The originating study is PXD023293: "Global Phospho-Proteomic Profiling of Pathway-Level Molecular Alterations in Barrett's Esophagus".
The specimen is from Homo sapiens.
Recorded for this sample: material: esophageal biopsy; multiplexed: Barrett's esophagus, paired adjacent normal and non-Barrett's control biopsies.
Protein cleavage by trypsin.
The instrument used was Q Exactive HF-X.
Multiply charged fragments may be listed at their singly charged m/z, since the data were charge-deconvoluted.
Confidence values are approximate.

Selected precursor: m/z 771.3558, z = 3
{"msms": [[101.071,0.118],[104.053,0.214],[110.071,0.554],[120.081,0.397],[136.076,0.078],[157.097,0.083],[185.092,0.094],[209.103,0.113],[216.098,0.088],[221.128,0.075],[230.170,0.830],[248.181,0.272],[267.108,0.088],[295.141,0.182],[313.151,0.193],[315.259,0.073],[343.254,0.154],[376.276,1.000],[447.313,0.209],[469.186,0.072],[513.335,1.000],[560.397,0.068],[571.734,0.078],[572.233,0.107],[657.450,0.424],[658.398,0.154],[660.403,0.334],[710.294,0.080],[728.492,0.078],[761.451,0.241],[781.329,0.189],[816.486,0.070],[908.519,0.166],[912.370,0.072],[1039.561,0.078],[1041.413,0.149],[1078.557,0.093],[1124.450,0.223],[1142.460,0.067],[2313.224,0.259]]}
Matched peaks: 376.276 is y1+ | 513.335 is y2+ | 230.170 is tag ion | 110.071 is immonium H | 120.081 is immonium F | 660.403 is y3+ | 761.451 is y4+ | 1124.450 is b10-H2O+ | 104.053 is immonium M | 313.151 is b3+ | 781.329 is b7+ | 295.141 is b3-H2O+ | 908.519 is y5+ | 1041.413 is b9+ | 101.071 is immonium Q | 209.103 is int(HA) | 572.233 is b10++ isotope | 185.092 is b2+ | 267.108 is int(EH) | 216.098 is int(SQ) | 157.097 is a2+ | 710.294 is b6+ | 571.734 is b10++ | 1039.561 is y6+ | 469.186 is int(MEHA) | 912.370 is b8+ | 1142.460 is b10+
Peptide: PSQMEHAMETMMFTFHK[TMT6plex]
Estimated confidence: 99%
Elemental formula: C98[13C]4H155N24[15N]O28S4; Calculated monoisotopic mass: 2311.0461 Da; Share of listed intensity explained: 77%; Bond coverage: 13 of 16; Taxon: Homo sapiens; Order not shown by the fragments: P1-S2, M4-H6